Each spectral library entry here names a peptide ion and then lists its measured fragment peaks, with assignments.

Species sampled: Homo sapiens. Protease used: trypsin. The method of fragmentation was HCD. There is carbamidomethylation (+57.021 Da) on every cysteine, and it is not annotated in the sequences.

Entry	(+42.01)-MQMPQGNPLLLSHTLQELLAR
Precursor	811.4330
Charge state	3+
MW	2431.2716
m/z int assignment
167.082 6.0
174.059 48.9 b1
175.119 15.0 y1
183.150 11.4 int PL-CO
184.109 6.0
191.086 7.4
211.144 11.1 int PL
226.119 18.6 int PQ
232.112 5.5
274.122 5.8 a2
302.117 100.0 b2
311.172 7.5
314.172 5.5
324.156 21.0
340.186 14.1
341.183 9.0
342.162 10.1
342.208 7.5
357.175 6.3
380.158 6.1
397.183 26.6 int PQGN
436.256 8.2
439.260 6.7
452.214 18.0
453.232 5.6
473.281 9.2
517.263 5.5
563.292 10.5
577.336 7.9
577.836 11.7
585.294 5.7
590.295 5.9
602.322 10.7
607.322 5.5 int PQGNPL
667.383 8.7 y18+++
667.716 12.9 y18+++ isotope
672.409 7.0
703.388 5.4
715.409 14.8
720.405 9.3
729.428 5.5 y6
794.434 5.9
802.485 13.3 y14++
814.484 16.6
822.420 6.6
833.488 5.9
842.508 10.5 y7
856.491 7.3
888.014 12.9 y16++
943.540 35.7
961.491 5.8
992.059 13.1 y18-NH3++
1000.570 59.6 y18++
1011.983 7.1
1056.610 8.6
1061.529 6.4
1080.616 15.0 y9
1149.545 10.6
1153.660 82.2
1167.651 39.5 y10
1262.667 5.5
1280.739 29.4 y11
1393.818 14.8 y12
1603.957 21.3 y14
Chance of being right: 0.99

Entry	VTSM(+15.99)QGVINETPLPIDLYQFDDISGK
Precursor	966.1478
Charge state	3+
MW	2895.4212
m/z int assignment
201.124 5.7 b2
204.134 8.9 y2
211.144 25.6 int PL
244.093 12.1 int NE
291.166 35.9 y3
326.171 44.7 int PID
327.130 13.2 int NET-H2O
345.140 5.5 int NET
393.212 14.5
404.250 10.4 y4
411.264 8.2
439.256 17.8 int LPID
506.302 15.8
519.216 4.0
519.283 9.1 y5
536.307 5.6 int PLPID
538.260 11.6
563.251 4.5 b5
574.323 5.1
579.779 16.2
588.782 9.7
602.323 5.0 int PIDLY
620.272 12.7 b6
632.307 4.0
634.310 20.5 y6
691.350 4.2 a7
694.349 4.1
701.332 9.1 b7-H2O
719.339 36.5 b7
730.376 9.7 int PIDLYQ
733.355 5.2
755.875 59.3 y13++
781.370 35.1 y7
814.406 11.4 b8-H2O
832.429 33.6 b8
834.446 10.7
860.945 11.2 y15++
861.442 15.8 y15++ isotope
891.415 5.1 y8-H2O
892.410 15.4 y8-NH3
909.430 36.7 y8
911.970 8.7
946.466 9.2 b9
993.505 5.5
1072.499 45.8 y9
1075.503 12.6 b10
1076.527 12.2
1092.683 17.1
1107.501 10.0
1141.530 8.7
1158.539 20.4 b11-H2O
1176.563 23.3 b11
1178.575 4.8
1185.579 19.7 y10
1205.771 5.4
1273.666 4.1
1300.608 48.7 y11
1386.695 15.0 b13
1413.702 5.6 y12
1414.694 9.2 y12 isotope
1493.728 4.5 y13-NH3
1510.743 100.0 y13
1720.887 33.1 y15
1722.864 11.7
Chance of being right: 0.99

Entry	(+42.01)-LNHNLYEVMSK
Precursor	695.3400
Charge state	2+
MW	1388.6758
m/z int assignment
110.071 39.1 immonium H
120.081 9.3
126.300 5.4
129.102 39.4 y1-H2O
130.086 11.5 y1-NH3
136.075 18.1 immonium Y
147.112 38.4 y1
157.133 18.2
162.338 6.0
169.094 5.3
173.128 6.3
174.066 13.7
183.149 6.9
185.128 32.5
198.089 5.7
216.135 13.7 y2-H2O
223.107 30.8
234.144 67.0 y2
252.109 13.5 int NH
263.315 6.6
276.153 10.4
284.007 27.2
286.141 7.8
306.831 7.6
313.021 9.2
365.183 42.5 y3
365.229 8.7
379.205 11.9 a3
407.204 31.8 b3
464.256 12.7 y4
496.982 9.7
521.246 53.6 b4
560.775 36.9 y9++
593.297 9.7 y5
613.267 8.7
617.800 12.6 y10++
634.331 54.2 b5
665.361 67.6
665.863 100.0
686.342 10.2 prec-H2O++
686.833 54.0 prec-NH3++
756.359 35.4 y6
797.396 16.3 b6
798.373 9.6
812.321 15.8
870.437 10.6
926.438 79.6 b7
983.481 45.1 y8
996.367 11.2
1014.394 17.0
1025.506 49.1 b8
1332.270 12.2
Chance of being right: 0.90

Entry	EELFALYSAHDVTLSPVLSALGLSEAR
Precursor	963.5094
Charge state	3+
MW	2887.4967
m/z int assignment
120.082 10.2 immonium F
157.098 2.8 int SP-CO
169.134 26.0 int PV-CO
175.120 13.0 y1
185.093 3.7 int SP
187.145 2.9
197.129 21.0 int PV
229.130 3.5 y2-NH3
231.099 3.9 a2
241.083 7.2 b2-H2O
243.135 2.8 int EL
246.157 35.8 y2
253.094 3.0 int HD
259.094 13.6 b2
266.151 3.8 int SPV-H2O
284.162 12.3 int SPV
310.214 9.4 int PVL
332.198 3.1 int LFA
337.188 4.0
354.168 8.4 b3-H2O
372.178 7.1 b3
375.200 14.1 y3
379.236 3.0
397.246 5.7 int LSPV
411.165 2.8 int SAHD
435.202 2.9
445.207 3.0 y4-NH3
462.232 22.0 y4
468.285 3.0 int PVLSA
501.234 8.0 b4-H2O
510.233 2.8
537.304 2.6
572.275 9.6 b5-H2O
574.228 3.2
575.318 20.8 y5
593.268 5.6
615.312 4.0 y6-NH3
632.339 100.0 y6
645.305 3.0
673.302 3.8
685.358 4.8 b6-H2O
745.423 54.8 y7
756.337 6.1
758.354 3.3
786.370 2.2
793.387 3.1
816.461 25.3 y8
857.419 3.2
869.422 5.1
885.480 3.6 y9-H2O
887.449 3.4 b16++
903.493 50.9 y9
940.456 4.5
1016.575 37.6 y10
1087.531 3.3
1115.647 8.0 y11
1212.701 33.4 y12
1276.579 2.9 b11
1299.729 6.8 y13
1375.656 5.1 b12
1458.697 4.0 b13-H2O
1572.779 3.4
1589.795 4.1 b14
1658.815 3.9 b15-H2O
Chance of being right: 0.99

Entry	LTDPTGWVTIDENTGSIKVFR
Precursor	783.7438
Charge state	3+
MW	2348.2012
m/z int assignment
169.134 10.1
171.113 24.6 int PT-CO
173.129 24.4 int VT-CO
175.119 41.6 y1
181.098 8.2 int PT-H2O
183.113 9.5 int VT-H2O
185.093 17.6 int DP-CO
187.144 91.2 a2
197.129 34.7 b2-H2O
199.108 28.1 int PT
201.124 24.1 int VT
213.087 17.3 int DP
215.140 38.5 b2
226.119 8.4
227.103 17.5
228.134 10.0
238.119 17.7 int PTG-H2O
244.108 24.6 int GW
245.076 8.8 int DE
251.069 9.4
256.129 20.6 int PTG
258.161 8.7
272.172 56.2
312.156 28.9 b3-H2O
322.189 32.5 y2
330.166 16.7 b3
341.218 17.1
345.155 16.9 int TGW
371.155 8.2 int DPTG
414.212 42.0
421.257 25.8 y3
440.142 17.1
442.209 33.4 int PTGW
513.282 8.2
527.259 9.9
529.242 20.2
541.276 26.2 int PTGWV
549.352 28.7 y4
557.239 22.4
566.368 8.6
585.276 9.9
624.315 9.7
633.327 20.9 y11++
740.396 38.2 y13++
789.930 21.8 y14++
797.437 10.1
806.492 51.7 y7
907.556 31.9
908.543 27.0
961.995 16.0 y17++
1010.531 10.0 y18++
1011.032 17.8 y18++ isotope
1021.587 37.8 y9
1022.577 20.7
1060.547 10.6
1150.626 32.4 y10
1248.636 16.7 y11-NH3
1265.658 100.0 y11
1267.639 17.7
1354.658 8.8
1378.729 28.8 y12
1479.787 66.2 y13
1578.873 15.5
1579.862 17.7
Chance of being right: 0.99